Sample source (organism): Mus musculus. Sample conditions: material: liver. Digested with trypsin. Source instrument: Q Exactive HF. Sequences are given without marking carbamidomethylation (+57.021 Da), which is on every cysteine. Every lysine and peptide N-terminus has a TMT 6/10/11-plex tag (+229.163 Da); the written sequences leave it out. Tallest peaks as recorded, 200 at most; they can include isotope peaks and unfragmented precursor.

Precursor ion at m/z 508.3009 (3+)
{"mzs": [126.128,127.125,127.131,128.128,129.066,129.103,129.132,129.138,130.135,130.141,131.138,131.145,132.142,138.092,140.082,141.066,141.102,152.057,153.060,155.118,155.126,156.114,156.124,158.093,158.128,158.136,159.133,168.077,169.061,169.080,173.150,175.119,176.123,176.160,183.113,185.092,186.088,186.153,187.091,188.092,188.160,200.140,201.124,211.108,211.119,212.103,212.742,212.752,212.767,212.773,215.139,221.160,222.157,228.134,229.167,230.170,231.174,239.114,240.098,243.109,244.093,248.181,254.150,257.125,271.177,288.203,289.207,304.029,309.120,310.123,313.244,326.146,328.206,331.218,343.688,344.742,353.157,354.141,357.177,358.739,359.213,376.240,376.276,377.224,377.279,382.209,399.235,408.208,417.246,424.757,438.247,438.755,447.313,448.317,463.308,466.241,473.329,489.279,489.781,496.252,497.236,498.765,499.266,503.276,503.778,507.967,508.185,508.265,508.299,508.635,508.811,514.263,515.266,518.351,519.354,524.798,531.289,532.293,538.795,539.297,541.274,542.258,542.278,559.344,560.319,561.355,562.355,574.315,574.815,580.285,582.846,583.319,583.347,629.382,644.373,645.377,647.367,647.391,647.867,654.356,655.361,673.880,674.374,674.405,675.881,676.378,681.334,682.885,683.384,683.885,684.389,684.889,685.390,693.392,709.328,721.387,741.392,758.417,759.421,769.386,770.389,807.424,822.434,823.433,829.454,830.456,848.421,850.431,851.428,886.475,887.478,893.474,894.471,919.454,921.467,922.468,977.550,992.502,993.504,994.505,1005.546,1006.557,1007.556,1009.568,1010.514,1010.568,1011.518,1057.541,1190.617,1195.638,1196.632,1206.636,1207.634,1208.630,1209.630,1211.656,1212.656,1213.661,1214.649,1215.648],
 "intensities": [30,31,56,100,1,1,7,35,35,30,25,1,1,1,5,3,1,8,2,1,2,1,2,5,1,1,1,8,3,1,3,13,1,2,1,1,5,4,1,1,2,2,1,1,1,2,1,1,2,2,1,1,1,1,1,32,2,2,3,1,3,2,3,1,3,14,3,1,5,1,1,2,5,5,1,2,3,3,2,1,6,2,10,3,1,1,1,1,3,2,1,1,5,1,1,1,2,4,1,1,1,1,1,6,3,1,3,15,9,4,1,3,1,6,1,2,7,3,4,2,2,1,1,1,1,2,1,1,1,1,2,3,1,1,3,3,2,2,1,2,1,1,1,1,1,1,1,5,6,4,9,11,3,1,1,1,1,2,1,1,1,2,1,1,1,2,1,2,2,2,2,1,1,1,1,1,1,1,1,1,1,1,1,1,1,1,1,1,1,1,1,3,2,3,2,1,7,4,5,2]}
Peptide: EKCEAAK
Posterior probability: 0.90
Other candidates: none
Modified residues: only the fixed ones; Monoisotopic mass: 1521.8793 Da; Precursor mass error: +1.0 ppm; Explained intensity: 57%; Protein match: Vigilin (Hdlbp, Q8VDJ3); Taxon: Mus musculus
Annotation: 126.128 (reporter), 127.125 (reporter), 127.131 (reporter), 128.128 (reporter), 129.132 (reporter), 129.138 (reporter), 130.135 (reporter), 130.141 (reporter), 131.138 (reporter), 131.145 (reporter), 132.142 (reporter isotope), 230.170 (cleaved tag), 231.174 (cleaved tag isotope), 331.218 (a1), 358.739 (b2^2), 359.213 (b1), 376.276 (y1), 377.279 (y1 isotope), 438.755 (b3^2), 447.313 (y2), 448.317 (y2 isotope), 503.276 (b4^2), 503.778 (b4^2 isotope), 508.299 (precursor^3), 508.635 (precursor^3 isotope), 518.351 (y3), 519.354 (y3 isotope), 538.795 (b5^2), 539.297 (b5^2 isotope), 574.315 (b6^2), 574.815 (b6^2 isotope), 582.846 (y6^2), 583.347 (y6^2 isotope), 629.382 (y4-H2O), 647.391 (y4), 807.424 (y5), 977.550 (a4), 1005.546 (b4), 1006.557 (b4 isotope)